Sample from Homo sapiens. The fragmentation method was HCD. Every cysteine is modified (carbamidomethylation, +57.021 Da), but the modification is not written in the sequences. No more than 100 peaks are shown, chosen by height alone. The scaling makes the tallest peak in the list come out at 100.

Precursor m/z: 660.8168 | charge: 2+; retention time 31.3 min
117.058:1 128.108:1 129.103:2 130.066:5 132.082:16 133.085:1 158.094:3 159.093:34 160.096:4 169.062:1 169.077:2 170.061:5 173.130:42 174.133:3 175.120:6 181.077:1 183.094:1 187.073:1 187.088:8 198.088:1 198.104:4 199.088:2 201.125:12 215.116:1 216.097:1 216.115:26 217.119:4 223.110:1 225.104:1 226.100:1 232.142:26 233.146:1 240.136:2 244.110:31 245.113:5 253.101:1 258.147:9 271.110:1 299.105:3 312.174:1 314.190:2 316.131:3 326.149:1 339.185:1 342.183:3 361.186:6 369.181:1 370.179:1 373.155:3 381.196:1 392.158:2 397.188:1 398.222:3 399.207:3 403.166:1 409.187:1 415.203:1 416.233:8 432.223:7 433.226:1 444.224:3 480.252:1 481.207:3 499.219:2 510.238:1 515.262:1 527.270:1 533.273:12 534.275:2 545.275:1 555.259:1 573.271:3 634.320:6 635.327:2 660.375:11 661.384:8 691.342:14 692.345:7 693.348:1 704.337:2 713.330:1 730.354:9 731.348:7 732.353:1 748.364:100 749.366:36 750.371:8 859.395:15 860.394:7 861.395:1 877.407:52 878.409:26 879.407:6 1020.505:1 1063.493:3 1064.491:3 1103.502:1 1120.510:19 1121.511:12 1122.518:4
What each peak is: y1 175.12, y2 232.14, y3 361.19, y4 432.22, y5 533.27, y6 634.32, y7 691.34, y8 748.36, y9 877.41, y10 1063.49, y11 1120.51, b2 201.13, b3 258.15, b4 444.22, b5 573.27, y1-NH3 158.09, y2-NH3 215.12, y5-H2O 515.26, y8-H2O 730.35, y9-H2O 859.40, b3-H2O 240.14, b5-H2O 555.26, a2 173.13, a4 416.23, a5 545.28, EG-H2O internal 169.06, EG internal 187.07, GW-CO internal 216.12, GW internal 244.11, WE internal 316.13, GWE internal 373.16, Imm-W 159.09, Imm-W iso1 160.10, a2 iso1 174.13, GW-CO internal iso1 217.12, y2 iso1 233.15, GW internal iso1 245.11, y4 iso1 433.23, y5 iso1 534.28, y6 iso1 635.33, y7 iso1 692.35, y7 iso2 693.35, y8 iso1 749.37, y8 iso2 750.37, y9-H2O iso1 860.39, y9-H2O iso2 861.40, y9 iso1 878.41, y9 iso2 879.41, y10 iso1 1064.49, y11 iso1 1121.51, y11 iso2 1122.52
Suggested sequence: SLGWEGGTTAEGR
Confidence: very strong
Theoretical neutral mass: 1319.6106 Da; Bond coverage: 11 of 12; From protein: Coiled-coil domain-containing protein 107 (CCDC107, Q8WV48); Protein positions: 264-276; Stretches of unproven order: S1-L2